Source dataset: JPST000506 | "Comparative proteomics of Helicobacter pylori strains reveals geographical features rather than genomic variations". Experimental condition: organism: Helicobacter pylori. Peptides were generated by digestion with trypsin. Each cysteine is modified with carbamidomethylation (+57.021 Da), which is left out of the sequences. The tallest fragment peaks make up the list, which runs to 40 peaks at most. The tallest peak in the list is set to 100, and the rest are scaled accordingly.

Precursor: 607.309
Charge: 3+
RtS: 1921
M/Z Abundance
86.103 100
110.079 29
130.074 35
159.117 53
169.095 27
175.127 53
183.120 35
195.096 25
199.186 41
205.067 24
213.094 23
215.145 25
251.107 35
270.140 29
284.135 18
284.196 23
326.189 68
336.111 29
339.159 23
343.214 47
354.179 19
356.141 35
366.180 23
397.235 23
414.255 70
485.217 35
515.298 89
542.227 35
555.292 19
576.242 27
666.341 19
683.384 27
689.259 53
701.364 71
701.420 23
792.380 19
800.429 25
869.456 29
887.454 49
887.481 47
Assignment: EELM[+15.9949]GMLLSVWTAPAR (60%); or EELMGM[+15.9949]LLSVWTAPAR (30%)
The site of the modification is ambiguous.
From protein: Large ribosomal subunit protein uL10 (rplJ, P56036)
Taxon: Helicobacter pylori
Ion assignments (best match): 343.214 (y3), 414.255 (y4), 515.298 (y5), 701.364 (y6), 800.429 (y7), 887.481 (y8), 576.242 (b5), 326.189 (y3-NH3), 869.456 (y8-H2O), 689.259 (b6-H2O)